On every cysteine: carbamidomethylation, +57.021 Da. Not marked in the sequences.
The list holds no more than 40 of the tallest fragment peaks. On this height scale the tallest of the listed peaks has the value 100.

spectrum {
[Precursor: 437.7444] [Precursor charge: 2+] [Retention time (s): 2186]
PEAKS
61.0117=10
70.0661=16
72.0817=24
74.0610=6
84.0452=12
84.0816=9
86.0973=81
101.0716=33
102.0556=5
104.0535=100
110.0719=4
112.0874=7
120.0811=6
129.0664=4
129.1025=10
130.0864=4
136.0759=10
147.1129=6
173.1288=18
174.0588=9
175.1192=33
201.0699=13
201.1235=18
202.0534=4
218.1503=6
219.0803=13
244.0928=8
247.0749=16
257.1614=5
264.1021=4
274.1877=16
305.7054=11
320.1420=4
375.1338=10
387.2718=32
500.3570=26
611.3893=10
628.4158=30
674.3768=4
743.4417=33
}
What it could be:
1) MDQIIVR, confident
Modified residues: none | Calculated mass: 873.4742 Da | Mass error: +0.0 ppm | Explained intensity: 73% | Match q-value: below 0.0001 | Stretches of unproven order: none
Interpreted peaks: 175.12 [y_1], 274.19 [y_2], 387.27 [y_3], 500.36 [y_4], 628.42 [y_5], 743.44 [y_6], 247.07 [b_2], 375.13 [b_3], 257.16 [y_2-17], 611.39 [y_5-17], 219.08 [a_2], 244.09 [int. DQ], 72.08 [immonium V], 84.05 [immonium Q-17], 86.10 [immonium L/I], 101.07 [immonium Q], 104.05 [immonium M], 112.09 [immonium R-17]

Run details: Taxon: Paracoccus denitrificans PD1222. The sample: strain: PD1222; material: cells; time: mid-exponential phase; extract: SDS lysate, tryptic peptides (SP3). Proteolysis was carried out with trypsin. The instrument was Q Exactive.